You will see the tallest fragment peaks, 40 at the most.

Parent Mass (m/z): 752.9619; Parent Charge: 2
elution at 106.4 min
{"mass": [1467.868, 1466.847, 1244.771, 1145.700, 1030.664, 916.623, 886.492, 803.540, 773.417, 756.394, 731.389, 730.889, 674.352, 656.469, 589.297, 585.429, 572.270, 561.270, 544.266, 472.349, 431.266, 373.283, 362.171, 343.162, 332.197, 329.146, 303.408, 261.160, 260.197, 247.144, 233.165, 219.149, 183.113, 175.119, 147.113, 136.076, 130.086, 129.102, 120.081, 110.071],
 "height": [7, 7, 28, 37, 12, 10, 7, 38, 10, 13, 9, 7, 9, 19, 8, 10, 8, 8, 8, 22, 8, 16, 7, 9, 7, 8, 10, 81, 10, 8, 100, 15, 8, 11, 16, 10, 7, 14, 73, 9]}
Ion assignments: 147.113 y1 +K, 260.197 y2 +L, 373.283 y3 +L, 472.349 y4 +V, 585.429 y5 +I, 656.469 y6 +A, 803.540 y7 +F, 916.623 y8 +L, 1030.664 y9 +N, 1145.700 y10 +D, 1244.771 y11 +V, 261.160 b2 +IF, 589.297 b5 +VDN, 129.102 y1-H2O, 130.086 y1-NH3, 572.270 b5-NH3, 233.165 a2, 219.149 int(FV-CO), 247.144 int(FV), 329.146 int(VDN), 332.197 int(LFA), 343.162 int(DNL), 362.171 int(FVD), 431.266 int(FAIV), 120.081 Imm-F
Sequences that fit:
1. IFVDNLFAIVLLK (prob. 0.99)
Molecular formula: C75H121N15O17
Calculated monoisotopic mass: 1503.9065 Da
Error: +1.8 ppm
Share of listed intensity explained: 81%
Bond coverage: 11 of 12
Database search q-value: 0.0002
Measured neutral mass: 1503.909 Da
Order not shown by the fragments: I1-F2

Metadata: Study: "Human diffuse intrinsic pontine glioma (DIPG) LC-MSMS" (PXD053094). The sample was taken from Homo sapiens. Conditions of this sample: material: anti-Flag immunoprecipitate from whole-cell lysate; extract: Flag affinity pull-down, SDS-PAGE gel bands. Proteolysis: trypsin. Fragmentation by HCD; spectra measured on Q Exactive HF.